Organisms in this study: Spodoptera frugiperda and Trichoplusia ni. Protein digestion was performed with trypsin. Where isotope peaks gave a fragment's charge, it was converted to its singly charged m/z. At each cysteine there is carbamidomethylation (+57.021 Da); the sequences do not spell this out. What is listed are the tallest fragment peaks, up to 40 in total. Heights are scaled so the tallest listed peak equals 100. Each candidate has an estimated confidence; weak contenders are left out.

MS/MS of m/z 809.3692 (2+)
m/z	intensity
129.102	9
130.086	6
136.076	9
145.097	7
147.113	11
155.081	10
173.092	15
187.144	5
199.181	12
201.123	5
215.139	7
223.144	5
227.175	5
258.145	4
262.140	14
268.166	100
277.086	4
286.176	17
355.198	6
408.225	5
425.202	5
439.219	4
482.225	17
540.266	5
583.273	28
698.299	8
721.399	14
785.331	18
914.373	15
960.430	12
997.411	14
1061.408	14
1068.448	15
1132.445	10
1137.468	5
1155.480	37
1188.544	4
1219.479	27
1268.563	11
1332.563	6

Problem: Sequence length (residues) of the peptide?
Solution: Number of residues: 15.

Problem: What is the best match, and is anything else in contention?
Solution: ATLLSAM[+15.9949]ESDTGYDK (99%)

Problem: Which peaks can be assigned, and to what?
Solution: 268.166 is b3-H2O | 1155.480 is y11-CH4SO | 583.273 is y5 | 1219.479 is y11 | 785.331 is y7 | 286.176 is b3 | 482.225 is y4 | 914.373 is y8 | 1068.448 is y10-CH4SO | 173.092 is b2 | 262.140 is y2 | 997.411 is y9-CH4SO | 1061.408 is y9 | 199.181 is internal LL-CO | 147.113 is y1 | 1268.563 is y12-CH4SO | 1132.445 is y10 | 155.081 is b2-H2O | 136.076 is immonium Y | 129.102 is y1-H2O | 698.299 is y6 | 215.139 is internal TL | 145.097 is a2 | 130.086 is y1-NH3 | 1332.563 is y12 | 201.123 is internal LS | 187.144 is internal TL-CO | 227.175 is internal LL | 425.202 is y3 | 277.086 is internal M[+15.9949]E

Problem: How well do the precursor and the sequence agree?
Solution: Calculated m/z 809.3693 implies an error of -0.1 ppm.